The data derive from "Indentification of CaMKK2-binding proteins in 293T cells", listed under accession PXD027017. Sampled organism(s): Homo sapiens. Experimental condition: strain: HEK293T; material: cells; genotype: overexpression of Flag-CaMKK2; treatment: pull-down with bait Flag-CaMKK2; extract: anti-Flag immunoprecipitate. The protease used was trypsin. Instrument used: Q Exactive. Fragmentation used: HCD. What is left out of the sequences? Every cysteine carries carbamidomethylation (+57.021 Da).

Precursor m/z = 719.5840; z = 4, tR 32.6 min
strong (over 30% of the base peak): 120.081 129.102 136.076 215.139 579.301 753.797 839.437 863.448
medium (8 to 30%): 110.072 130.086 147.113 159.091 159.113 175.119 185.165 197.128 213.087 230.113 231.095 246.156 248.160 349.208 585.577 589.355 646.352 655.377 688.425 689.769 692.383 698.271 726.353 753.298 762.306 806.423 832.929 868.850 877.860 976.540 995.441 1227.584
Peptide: QQHEM[Oxidation]CLNHSNQFTQLGNITETTK
Chance of being right: 90%
Elemental formula: C118H187N37O43S2
Calculated mass: 2874.3025 Da
Backbone bonds with an ion: 10 of 23
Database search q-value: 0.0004
From protein: Coiled-coil and C2 domain-containing protein 1A (CC2D1A, Q6P1N0)
Observed mass: 2874.307 Da
Residues whose order the peaks leave open: Q1-N11, F13-Q15, T20-E21
Marked peaks:
110.072  Imm-H
120.081  Imm-F
129.102  y1-H2O
130.086  y1-NH3
147.113  y1
197.128  internal IT-H2O
213.087  internal TE-H2O
215.139  internal IT
230.113  internal TQ
231.095  internal TE
248.160  y2
349.208  y3
579.301  y5
689.769  b11-NH3^2
692.383  y6
698.271  b11^2
753.298  b12-H2O^2
753.797  b12-NH3^2
762.306  b12^2
806.423  y7
863.448  y8
877.860  b14-NH3^2
976.540  y9